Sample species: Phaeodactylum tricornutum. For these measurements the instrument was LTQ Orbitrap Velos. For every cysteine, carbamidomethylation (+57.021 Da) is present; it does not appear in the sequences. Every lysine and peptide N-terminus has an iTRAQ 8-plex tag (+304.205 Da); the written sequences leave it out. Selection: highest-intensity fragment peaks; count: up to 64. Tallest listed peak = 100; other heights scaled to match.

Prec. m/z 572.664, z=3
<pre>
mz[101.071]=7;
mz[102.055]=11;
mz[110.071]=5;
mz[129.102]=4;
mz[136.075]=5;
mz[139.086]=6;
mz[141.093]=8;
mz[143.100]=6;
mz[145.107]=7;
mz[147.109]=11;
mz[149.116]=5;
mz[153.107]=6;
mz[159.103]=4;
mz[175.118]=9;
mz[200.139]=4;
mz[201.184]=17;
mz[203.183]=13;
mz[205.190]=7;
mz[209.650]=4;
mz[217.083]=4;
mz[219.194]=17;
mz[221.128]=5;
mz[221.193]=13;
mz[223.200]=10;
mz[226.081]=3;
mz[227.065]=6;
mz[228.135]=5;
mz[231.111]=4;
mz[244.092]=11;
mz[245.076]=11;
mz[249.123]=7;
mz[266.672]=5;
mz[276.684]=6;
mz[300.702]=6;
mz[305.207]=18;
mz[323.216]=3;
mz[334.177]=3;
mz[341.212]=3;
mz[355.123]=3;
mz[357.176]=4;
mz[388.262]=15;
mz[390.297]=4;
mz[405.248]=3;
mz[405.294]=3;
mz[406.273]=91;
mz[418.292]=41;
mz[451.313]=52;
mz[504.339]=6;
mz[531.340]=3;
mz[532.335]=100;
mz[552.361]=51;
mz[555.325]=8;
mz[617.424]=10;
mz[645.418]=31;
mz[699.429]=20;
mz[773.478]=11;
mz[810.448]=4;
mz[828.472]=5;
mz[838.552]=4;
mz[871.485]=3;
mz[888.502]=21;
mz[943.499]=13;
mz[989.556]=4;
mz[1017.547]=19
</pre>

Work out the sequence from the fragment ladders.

The precursor sits at m/z 572.664 with charge 3+, so the neutral mass is 1714.970 Da.

The y series is read from the C-terminus and starts from water plus a proton (19.018):
y1 451.313: +432.295 = K(+304.21)
y2 552.361: +101.048 = T
y3 699.429: +147.068 = F
y4 828.472: +129.043 = E
y5 943.499: +115.027 = D
Step from the final y ion to the whole peptide (MH+): 772.48 = a gap (residues unknown)

b ladder (N-terminus first), start = proton (1.007):
b1 418.292: +417.285 = L/I with the terminal +304.21
b2 532.335: +114.043 = N
b3 645.418: +113.083 = L/I
b4 773.478: +128.060 = Q
b5 888.502: +115.024 = D
b6 1017.547: +129.045 = E
Delta mass, final b ion to full peptide (MH+ minus water): 680.42 = a gap (residues unknown)

The assignment is LNIQDEFTK, and calculation gives its mass as 1714.972 Da. Telling L from I takes more than these masses.

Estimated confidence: almost certain, 99%
Peak identities: b2 532.335; y1 451.313; y2 552.361; b1 418.292; b3 645.418; b5 888.502; y3 699.429; b6 1017.547; whole tag 305.207; y5 943.499; immonium E 102.055; internal-DE 245.076; b4 773.478; internal-QD 244.092; a3 617.424; immonium Q 101.071; internal-FT 249.123; a2 504.339; y2++ 276.684; internal-DE-H2O 227.065; y4 828.472; internal-NI 228.135; internal-FT-CO 221.128; internal-NI-CO 200.139; internal-FT-H2O 231.111; a1 390.297; internal-IQD 357.176; internal-DE-CO 217.083; y4-H2O 810.448; a6 989.556; b5-NH3 871.485; y3-H2O++ 341.212